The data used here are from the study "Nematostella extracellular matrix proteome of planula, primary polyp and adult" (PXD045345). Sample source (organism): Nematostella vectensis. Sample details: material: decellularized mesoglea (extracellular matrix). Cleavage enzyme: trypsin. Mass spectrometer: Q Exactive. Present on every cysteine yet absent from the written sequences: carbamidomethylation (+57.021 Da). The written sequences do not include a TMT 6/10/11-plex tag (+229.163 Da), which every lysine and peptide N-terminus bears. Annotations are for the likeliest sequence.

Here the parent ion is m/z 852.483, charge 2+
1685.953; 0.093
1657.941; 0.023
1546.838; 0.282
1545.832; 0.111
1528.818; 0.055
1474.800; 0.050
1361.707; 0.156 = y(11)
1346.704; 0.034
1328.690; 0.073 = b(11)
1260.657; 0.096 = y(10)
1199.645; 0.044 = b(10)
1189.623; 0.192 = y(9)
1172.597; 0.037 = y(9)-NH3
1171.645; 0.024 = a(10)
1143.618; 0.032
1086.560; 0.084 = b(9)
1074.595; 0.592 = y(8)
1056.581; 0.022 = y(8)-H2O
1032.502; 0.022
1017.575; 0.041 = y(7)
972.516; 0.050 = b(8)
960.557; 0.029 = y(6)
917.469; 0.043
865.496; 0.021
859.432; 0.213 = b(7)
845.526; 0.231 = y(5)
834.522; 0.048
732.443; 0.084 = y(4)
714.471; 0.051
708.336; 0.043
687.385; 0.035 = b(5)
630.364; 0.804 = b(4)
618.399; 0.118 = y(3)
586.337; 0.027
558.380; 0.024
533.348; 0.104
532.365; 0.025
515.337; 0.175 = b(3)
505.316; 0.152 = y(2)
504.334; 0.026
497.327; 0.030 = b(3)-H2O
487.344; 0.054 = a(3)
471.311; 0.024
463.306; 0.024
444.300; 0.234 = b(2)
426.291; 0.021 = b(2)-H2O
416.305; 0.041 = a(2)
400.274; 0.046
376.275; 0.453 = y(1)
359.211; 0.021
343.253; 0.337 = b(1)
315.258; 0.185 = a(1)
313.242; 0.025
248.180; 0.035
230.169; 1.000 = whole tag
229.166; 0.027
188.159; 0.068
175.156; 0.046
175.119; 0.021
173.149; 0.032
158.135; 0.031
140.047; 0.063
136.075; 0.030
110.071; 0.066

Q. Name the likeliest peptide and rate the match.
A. LTAN(deam)GGDLNLEK [99%]

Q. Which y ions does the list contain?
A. y1, y2, y3, y4, y5, y6, y7, y8, y9, y10 and y11.

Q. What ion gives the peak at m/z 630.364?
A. Peak m/z 630.364 -> b(4): the first 4 residues (LTAN), charge 1+.